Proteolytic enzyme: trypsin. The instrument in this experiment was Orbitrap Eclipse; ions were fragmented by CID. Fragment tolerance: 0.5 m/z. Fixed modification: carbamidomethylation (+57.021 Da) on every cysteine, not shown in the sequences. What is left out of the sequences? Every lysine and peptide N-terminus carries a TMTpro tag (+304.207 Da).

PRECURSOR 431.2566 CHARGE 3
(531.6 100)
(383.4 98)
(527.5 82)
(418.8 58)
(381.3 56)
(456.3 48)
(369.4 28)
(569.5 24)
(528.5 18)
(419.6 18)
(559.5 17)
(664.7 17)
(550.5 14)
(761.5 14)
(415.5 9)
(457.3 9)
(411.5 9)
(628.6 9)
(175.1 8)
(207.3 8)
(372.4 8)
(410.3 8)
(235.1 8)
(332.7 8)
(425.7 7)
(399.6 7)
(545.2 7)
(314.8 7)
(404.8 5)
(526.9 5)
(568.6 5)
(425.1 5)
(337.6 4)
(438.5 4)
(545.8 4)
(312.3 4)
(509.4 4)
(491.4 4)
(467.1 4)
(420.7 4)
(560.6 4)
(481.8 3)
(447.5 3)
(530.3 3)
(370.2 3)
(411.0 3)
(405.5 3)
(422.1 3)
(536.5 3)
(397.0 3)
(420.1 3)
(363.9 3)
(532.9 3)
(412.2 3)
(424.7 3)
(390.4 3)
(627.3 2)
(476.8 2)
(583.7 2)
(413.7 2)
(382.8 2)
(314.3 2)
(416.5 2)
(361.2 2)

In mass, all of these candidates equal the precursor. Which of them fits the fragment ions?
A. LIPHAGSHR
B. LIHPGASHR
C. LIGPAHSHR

A

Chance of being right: 99%
Matched peaks:
- 175.1: y1
- 312.3: y2
- 372.4: y7-H2O++
- 381.3: y7++
- 383.4: b4++
- 390.4: a1
- 418.8: b5++ or b1
- 456.3: y4
- 457.3: y4 iso1
- 527.5: y5
- 528.5: y5 iso1
- 531.6: b2
- 550.5: b8-H2O++
- 559.5: b8++
- 628.6: b3
- 664.7: y6
- 761.5: y7